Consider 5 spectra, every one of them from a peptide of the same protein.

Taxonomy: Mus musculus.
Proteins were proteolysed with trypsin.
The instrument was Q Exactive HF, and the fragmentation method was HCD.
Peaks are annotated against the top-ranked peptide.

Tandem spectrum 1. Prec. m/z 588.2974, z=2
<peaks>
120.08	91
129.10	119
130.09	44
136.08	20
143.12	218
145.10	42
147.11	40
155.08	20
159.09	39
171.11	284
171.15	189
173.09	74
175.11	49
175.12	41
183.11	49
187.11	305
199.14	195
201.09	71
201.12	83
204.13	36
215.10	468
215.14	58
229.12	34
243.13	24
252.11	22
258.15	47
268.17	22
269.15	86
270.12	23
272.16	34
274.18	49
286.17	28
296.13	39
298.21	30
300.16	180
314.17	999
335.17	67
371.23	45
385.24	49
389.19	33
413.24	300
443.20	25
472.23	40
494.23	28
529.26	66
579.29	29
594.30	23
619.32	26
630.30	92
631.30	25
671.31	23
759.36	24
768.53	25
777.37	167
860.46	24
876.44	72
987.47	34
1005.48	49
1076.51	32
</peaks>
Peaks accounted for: y1 at 147.11 | y2 at 204.13 | y3 at 335.17 | y4 at 472.23 | y5 at 529.26 | y6 at 630.30 | y7 at 777.37 | y7²⁺ at 389.19 | y8 at 876.44 | y9 at 1005.48 | y10 at 1076.51 | b2 at 171.11 | b3 at 300.16 | y1-H2O at 129.10 | y1-NH3 at 130.09 | y2-NH3 at 187.11 | y7-H2O at 759.36 | y9-H2O at 987.47 | y9-H2O²⁺ at 494.23 | a2 at 143.12 | a3 at 272.16 | precursor-H2O²⁺ at 579.29 | int TGH at 296.13 | int FTGH at 443.20 | immonium F at 120.08
ID: VAEVFTGHMGK [99%]

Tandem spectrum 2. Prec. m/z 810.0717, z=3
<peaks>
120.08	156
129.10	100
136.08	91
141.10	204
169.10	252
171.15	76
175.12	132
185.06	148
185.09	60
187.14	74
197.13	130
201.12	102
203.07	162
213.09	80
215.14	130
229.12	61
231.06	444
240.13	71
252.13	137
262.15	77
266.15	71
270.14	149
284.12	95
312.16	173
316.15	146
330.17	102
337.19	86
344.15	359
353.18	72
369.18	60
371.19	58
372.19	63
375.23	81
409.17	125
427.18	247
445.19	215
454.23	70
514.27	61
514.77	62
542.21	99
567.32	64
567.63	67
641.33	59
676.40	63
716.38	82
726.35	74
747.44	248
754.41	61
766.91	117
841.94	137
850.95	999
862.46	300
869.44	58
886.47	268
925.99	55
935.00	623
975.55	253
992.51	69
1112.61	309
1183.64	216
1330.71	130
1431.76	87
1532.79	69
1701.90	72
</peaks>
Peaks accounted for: y1 at 175.12 | y2 at 262.15 | y3 at 375.23 | y6 at 676.40 | y7 at 747.44 | y8 at 862.46 | y9 at 975.55 | y10 at 1112.61 | y11 at 1183.64 | y12 at 1330.71 | y13 at 1431.76 | y13²⁺ at 716.38 | y14 at 1532.79 | y14²⁺ at 766.91 | y16²⁺ at 850.95 | y17²⁺ at 886.47 | y18²⁺ at 935.00 | y19²⁺ at 992.51 | b2 at 231.06 | b3 at 344.15 | b4 at 445.19 | y16-H2O²⁺ at 841.94 | y18-H2O²⁺ at 925.99 | b4-H2O at 427.18 | b5-H2O at 542.21 | a2 at 203.07 | a3 at 316.15 | int PA-CO at 141.10 | int PA at 169.10 | int DP-CO at 185.09 | int LT-CO at 187.14 | int LT-H2O at 197.13 | int TV at 201.12 | int DP at 213.09 | int LT at 215.14 | int DL at 229.12 | int APA at 240.13 | int PAT-H2O at 252.13 | int PAP at 266.15 | int PAT at 270.14 | int DPA at 284.12 | int DLT-H2O at 312.16 | int DLT at 330.17 | int PAPA at 337.19 | int PATT at 371.19 | immonium F at 120.08
ID: DDLTDPAPATTFAHLDATTVLSR [99%]

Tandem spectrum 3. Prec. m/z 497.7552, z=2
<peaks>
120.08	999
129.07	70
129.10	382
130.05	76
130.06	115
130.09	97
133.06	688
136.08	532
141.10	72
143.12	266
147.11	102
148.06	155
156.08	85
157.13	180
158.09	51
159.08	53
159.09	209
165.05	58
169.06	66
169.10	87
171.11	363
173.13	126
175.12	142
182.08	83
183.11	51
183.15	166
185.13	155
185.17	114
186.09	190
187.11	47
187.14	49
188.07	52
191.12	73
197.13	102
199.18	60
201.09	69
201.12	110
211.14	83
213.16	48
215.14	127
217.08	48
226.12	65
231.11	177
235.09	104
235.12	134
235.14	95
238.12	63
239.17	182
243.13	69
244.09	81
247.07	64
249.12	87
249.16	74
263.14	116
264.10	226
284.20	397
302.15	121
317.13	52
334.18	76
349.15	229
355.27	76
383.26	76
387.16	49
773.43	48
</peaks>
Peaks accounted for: y1 at 133.06 | y2 at 264.10 | b2 at 171.11 | b3 at 284.20 | b4 at 383.26 | y2-NH3 at 247.07 | a2 at 143.12 | a4 at 355.27 | int GQM at 317.13 | int YGQ at 349.15 | immonium Y at 136.08
ID: VALVYGQMN [98%]

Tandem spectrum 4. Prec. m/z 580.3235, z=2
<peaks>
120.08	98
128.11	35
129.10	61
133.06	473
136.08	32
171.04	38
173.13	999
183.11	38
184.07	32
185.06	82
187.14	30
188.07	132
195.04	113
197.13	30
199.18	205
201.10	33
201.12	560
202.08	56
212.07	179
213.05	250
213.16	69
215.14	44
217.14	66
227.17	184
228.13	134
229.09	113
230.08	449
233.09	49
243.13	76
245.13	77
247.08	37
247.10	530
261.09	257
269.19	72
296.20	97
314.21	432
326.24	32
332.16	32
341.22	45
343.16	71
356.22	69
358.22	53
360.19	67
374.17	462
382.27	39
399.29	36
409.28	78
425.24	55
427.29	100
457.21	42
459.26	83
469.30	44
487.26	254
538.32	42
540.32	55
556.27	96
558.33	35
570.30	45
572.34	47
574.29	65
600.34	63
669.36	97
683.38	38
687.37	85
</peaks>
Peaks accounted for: y1 at 133.06 | y2 at 247.10 | y3 at 360.19 | b2 at 201.12 | b3 at 314.21 | b4 at 427.29 | b5 at 558.33 | b6 at 687.37 | y2-H2O at 229.09 | y2-NH3 at 230.08 | y3-NH3 at 343.16 | b2-H2O at 183.11 | b3-H2O at 296.20 | b4-H2O at 409.28 | b5-H2O at 540.32 | b6-H2O at 669.36 | a2 at 173.13 | a4 at 399.29 | int LI-CO at 199.18 | int VL at 213.16 | int EL-CO at 215.14 | int IM-CO at 217.14 | int LI at 227.17 | int IN at 228.13 | int ME-CO at 233.09 | int EL at 243.13 | int IM at 245.13 | int ME at 261.09 | int VLI at 326.24 | int LIN at 341.22 | int ELI at 356.22 | int LIM at 358.22 | int IME at 374.17 | int LIME at 487.26
ID: TVLIMELINN [99%]

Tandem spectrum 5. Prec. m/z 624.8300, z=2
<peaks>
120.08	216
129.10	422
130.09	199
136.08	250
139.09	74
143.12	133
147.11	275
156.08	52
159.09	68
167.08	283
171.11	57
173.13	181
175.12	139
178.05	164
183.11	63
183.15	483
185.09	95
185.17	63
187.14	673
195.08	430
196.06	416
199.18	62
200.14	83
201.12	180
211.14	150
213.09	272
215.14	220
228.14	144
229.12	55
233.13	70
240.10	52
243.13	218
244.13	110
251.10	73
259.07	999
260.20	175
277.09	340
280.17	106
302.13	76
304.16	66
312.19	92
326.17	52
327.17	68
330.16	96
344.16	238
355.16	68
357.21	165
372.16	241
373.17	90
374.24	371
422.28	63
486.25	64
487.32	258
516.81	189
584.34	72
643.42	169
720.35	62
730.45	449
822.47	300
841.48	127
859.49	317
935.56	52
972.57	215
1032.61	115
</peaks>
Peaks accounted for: y1 at 147.11 | y2 at 260.20 | y3 at 374.24 | y4 at 487.32 | y6 at 643.42 | y7 at 730.45 | y8 at 859.49 | y9 at 972.57 | b2 at 277.09 | y1-H2O at 129.10 | y1-NH3 at 130.09 | y3-NH3 at 357.21 | y8-H2O at 841.48 | b2-CH4SO at 213.09 | b2-H2O at 259.07 | b3-CH4SO at 326.17 | b3-H2O at 372.16 | int SGV at 244.13 | int IES at 330.16 | int ESGV at 373.17
ID: EM[Oxidation]IESGVINLK [99%]

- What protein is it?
  ATP synthase F(1) complex catalytic subunit beta, mitochondrial (Atp5f1b, P56480).

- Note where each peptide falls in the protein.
  TVLIMELINN (213-222), EMIESGVINLK (249-259), VALVYGQMN (265-273), DDLTDPAPATTFAHLDATTVLSR (365-387), VAEVFTGHMGK (470-480).

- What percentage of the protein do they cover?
  Covered: 64 of 529 residues = 12%.